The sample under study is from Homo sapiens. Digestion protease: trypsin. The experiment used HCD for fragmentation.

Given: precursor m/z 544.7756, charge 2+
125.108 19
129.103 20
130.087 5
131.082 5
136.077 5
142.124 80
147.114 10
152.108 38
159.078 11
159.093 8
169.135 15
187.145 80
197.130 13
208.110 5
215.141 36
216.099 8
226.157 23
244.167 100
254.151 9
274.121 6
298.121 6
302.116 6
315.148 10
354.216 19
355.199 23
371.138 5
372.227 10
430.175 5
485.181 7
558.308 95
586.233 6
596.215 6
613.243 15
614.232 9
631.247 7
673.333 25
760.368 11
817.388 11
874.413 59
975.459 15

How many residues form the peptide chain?
Residue count: 10.

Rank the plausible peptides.
1. LTGGSN(+0.98)WQPK (confidence 99%)

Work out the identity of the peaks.
y1-H2O: 129.10
y1-NH3: 130.09
TG-CO internal: 131.08
y1: 147.11
TG internal: 159.08
imm W: 159.09
a2: 187.15
b2-H2O: 197.13
b2: 215.14
TGG internal: 216.10
y2-H2O: 226.16
y2: 244.17
b3-H2O: 254.15
N(+0.98)W-CO internal: 274.12
N(+0.98)W internal: 302.12
WQ internal: 315.15
y3-H2O: 354.22
y3-NH3: 355.20
y3: 372.23
N(+0.98)WQ internal: 430.18
y4: 558.31
y5: 673.33
y6: 760.37
y7: 817.39
y8: 874.41
y9: 975.46

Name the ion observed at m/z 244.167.
The ion y2 accounts for m/z 244.167: the last 2 residues (PK), charge 1+.